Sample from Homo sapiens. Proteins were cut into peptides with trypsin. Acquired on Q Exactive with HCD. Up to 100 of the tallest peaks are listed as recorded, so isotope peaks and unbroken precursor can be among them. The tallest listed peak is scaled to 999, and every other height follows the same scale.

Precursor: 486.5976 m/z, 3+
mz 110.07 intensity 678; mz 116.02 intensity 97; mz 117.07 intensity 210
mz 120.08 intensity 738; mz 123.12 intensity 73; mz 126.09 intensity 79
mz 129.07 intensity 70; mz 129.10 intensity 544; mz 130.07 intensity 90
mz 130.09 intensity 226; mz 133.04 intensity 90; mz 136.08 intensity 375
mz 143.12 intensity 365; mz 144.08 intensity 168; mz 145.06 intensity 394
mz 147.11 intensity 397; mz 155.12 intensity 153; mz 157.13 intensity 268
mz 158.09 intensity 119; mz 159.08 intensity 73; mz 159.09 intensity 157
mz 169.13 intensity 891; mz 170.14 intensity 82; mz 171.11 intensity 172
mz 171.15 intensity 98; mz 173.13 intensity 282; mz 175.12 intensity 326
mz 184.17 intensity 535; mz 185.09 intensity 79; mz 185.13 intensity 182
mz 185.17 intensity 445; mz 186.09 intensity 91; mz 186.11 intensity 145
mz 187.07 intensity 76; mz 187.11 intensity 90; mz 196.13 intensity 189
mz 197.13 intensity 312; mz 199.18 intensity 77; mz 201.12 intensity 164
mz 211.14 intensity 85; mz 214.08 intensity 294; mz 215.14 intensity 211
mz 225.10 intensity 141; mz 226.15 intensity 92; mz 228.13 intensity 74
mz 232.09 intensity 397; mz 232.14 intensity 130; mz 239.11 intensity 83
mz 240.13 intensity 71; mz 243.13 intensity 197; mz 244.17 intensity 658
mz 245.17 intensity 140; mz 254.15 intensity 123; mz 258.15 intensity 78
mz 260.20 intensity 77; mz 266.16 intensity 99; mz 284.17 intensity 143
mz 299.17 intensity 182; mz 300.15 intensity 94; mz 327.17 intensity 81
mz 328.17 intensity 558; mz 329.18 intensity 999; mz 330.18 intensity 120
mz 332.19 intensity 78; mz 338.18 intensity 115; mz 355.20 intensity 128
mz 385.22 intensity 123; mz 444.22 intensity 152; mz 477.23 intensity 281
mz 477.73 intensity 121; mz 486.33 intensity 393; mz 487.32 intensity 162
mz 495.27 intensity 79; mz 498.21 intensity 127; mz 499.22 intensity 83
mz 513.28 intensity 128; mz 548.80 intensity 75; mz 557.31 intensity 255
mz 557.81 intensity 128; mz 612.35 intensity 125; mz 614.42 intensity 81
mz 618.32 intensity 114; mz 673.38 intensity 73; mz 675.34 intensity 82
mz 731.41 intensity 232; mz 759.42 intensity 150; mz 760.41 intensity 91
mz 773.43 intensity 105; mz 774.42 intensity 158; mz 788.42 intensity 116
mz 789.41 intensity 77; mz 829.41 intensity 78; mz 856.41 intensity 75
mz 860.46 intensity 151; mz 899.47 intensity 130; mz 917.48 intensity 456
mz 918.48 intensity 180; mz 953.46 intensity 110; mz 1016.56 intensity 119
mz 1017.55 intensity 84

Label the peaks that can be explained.
immonium F (120.08); immonium H (110.07); y1-H2O (129.10); y8 (917.48); b3 (232.09); y1 (147.11); b2 (145.06); b3-H2O (214.08); y10++ (557.31); y1-NH3 (130.09); a2 (117.07); y8 iso1 (918.48); y7 (860.46); y6 (759.42); y2 (284.17); y8-H2O (899.47); y4 (513.28); y10++ iso1 (557.81); y5 (612.35); y3 (385.22); int(PVG) (254.15); y9 (1016.56); y2-H2O (266.16); b4-H2O (327.17); y4-H2O (495.27); int(GSL) (258.15); int(GSL-H2O) (240.13)

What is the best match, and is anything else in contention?
1. SGSLPVGTFVQTHK, probability 0.99

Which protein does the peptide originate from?
Transcription elongation factor A N-terminal and central domain-containing protein 2 (TCEANC2, Q96MN5), residues 194 to 207.

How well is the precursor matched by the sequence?
The expected m/z is 486.5964, making the error +2.4 ppm.

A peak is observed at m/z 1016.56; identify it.
m/z 1016.56 is assigned as y9, that is, the last 9 residues (VGTFVQTHK), charge 1+.

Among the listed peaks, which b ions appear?
b2 and b3.